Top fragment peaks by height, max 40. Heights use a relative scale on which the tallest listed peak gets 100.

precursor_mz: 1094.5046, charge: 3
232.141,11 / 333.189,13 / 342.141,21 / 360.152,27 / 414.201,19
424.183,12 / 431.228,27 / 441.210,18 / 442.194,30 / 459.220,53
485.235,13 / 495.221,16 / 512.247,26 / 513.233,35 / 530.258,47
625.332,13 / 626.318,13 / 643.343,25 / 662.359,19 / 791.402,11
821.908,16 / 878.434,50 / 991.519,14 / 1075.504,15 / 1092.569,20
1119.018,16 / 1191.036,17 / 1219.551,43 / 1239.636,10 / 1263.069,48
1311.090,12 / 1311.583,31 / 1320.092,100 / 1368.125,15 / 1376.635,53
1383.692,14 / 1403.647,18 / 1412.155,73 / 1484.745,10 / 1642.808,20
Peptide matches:
  SGTNVAINSGGSSGGFMDGTTGSFTISESNKTGR (confident, 99%)
Mods: none; Molecular formula: C133H213N41O54S; Monoisotopic mass: 3280.4902 Da; Bond coverage: 20 of 33; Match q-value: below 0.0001; Protein: Carbohydrate binding family 6 (Celly_3114, F0RDX6); Residues: 146-179; Taxon: Cellulophaga lytica; Precursor neutral mass: 3280.492 Da; Order not shown by the fragments: S1-N4, G11-S12, G14-D18, G19-T20, G22-S23, S29-K31, G33-R34
Peak assignments:
m/z 1320.092: y27 2+
m/z 1412.155: y29 2+
m/z 459.220: b5
m/z 1376.635: y28 2+
m/z 878.434: y8
m/z 1263.069: y26 2+
m/z 530.258: b6
m/z 1219.551: y25 2+
m/z 513.233: b6-NH3
m/z 1311.583: y27-NH3 2+
m/z 442.194: b5-NH3
m/z 360.152: b4
m/z 431.228: a5
m/z 512.247: b6-H2O
m/z 643.343: b7
m/z 342.141: b4-H2O
m/z 1092.569: y10
m/z 1642.808: y16
m/z 662.359: y6
m/z 441.210: b5-H2O
m/z 1403.647: y29-NH3 2+
m/z 1191.036: y24 2+
m/z 1119.018: y22 2+
m/z 821.908: y16 2+
m/z 1075.504: y21 2+
m/z 1368.125: y28-NH3 2+
m/z 991.519: y9
m/z 1383.692: y13
m/z 333.189: y3
m/z 626.318: b7-NH3
m/z 625.332: b7-H2O
m/z 1311.090: y27-H2O 2+
m/z 791.402: y7
m/z 232.141: y2
m/z 1239.636: y11
m/z 1484.745: y14

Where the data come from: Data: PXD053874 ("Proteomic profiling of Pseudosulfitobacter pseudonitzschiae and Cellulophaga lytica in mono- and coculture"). The study's record names Cellulophaga lytica and Pseudosulfitobacter pseudonitzschiae. The sample: material: cells from agar colonies; medium: RMAR agar (1.2% agar). Proteolysis was carried out with trypsin. Run on Orbitrap Exploris 480, fragmented with HCD.